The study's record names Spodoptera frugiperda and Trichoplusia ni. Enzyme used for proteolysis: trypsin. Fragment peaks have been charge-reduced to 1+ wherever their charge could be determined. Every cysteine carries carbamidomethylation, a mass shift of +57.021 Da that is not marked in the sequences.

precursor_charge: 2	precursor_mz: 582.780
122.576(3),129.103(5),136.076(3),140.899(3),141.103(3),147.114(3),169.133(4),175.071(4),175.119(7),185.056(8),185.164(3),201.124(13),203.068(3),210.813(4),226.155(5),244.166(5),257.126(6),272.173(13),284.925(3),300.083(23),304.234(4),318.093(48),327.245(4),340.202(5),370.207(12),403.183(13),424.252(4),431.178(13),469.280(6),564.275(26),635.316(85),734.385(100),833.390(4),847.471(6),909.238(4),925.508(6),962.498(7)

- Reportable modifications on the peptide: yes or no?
  No reportable modification.

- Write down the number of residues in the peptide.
  10 residues.

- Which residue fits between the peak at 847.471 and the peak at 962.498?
  The interval measures 115.027 and matches aspartate (D), residue mass 115.027.

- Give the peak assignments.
  136.076 -> imm Y, 175.071 -> a2, 175.119 -> y1, 185.056 -> b2-H2O, 203.068 -> b2, 300.083 -> b3-H2O, 318.093 -> b3, 403.183 -> a4, 431.178 -> b4, 564.275 -> y4, 635.316 -> y5, 734.385 -> y6, 847.471 -> y7, 962.498 -> y8

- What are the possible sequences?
  DSDIVAPYER [0.99]

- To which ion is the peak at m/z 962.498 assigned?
  m/z 962.498 is labelled y8, which refers to the last 8 residues (DIVAPYER), charge 1+.

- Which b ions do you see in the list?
  b2, b3 and b4.